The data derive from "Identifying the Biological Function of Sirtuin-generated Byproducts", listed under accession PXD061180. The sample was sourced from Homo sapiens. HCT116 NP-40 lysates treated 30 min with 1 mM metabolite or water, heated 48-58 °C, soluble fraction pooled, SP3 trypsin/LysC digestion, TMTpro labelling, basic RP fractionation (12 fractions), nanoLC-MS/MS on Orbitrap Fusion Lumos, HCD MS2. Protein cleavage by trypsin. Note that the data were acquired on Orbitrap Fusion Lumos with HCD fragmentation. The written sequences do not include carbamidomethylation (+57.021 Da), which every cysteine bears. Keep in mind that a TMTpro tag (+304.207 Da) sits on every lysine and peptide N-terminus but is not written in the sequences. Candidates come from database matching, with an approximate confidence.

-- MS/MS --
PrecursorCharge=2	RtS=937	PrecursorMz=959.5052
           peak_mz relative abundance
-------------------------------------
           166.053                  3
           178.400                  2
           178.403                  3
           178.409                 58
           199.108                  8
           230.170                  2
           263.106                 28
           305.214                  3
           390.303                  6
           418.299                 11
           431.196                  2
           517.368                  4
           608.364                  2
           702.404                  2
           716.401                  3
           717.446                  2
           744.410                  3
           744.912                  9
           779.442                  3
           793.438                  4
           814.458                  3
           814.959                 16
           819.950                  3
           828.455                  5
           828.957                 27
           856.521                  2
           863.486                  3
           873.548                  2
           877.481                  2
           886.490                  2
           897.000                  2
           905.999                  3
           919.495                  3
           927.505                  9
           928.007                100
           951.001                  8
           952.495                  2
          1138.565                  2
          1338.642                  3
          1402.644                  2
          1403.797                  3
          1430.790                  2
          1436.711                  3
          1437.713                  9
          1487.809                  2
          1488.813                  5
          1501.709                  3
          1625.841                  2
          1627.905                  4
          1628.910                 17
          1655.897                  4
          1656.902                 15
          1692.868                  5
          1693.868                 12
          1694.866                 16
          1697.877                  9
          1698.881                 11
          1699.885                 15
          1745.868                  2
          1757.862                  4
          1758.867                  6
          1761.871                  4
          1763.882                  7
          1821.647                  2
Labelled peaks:
ion	m/z
y1	166.053
y2	263.106
y4	431.196
b1	418.299
b2	517.368
b4	717.446
b5	873.548
b11	1430.790
b12	1487.809
b12(2+)	744.410
b14	1655.897
b14(2+)	828.455
y2-64	199.108
y15-64	1436.711
b5-17	856.521
a1	390.303
a14	1627.905
precursor-64(2+)	927.505
tag ion	305.214
Top hit: IVAERPGTNSTGPAPM(+15.99) (confidence 95%)
Mods: oxidation on M16
Elemental formula: C75[13C]7H137N21[15N]2O27S
Mass error: +0.4 ppm
Bonds covered: 8 of 15
Protein match: Transcription intermediary factor 1-beta (TRIM28, Q13263)
Protein positions: 408-423
Species: Homo sapiens
Cleavage: one end was not made by the enzyme
Order not fixed by the main ion series: A3-E4, P6-T11, P13-A14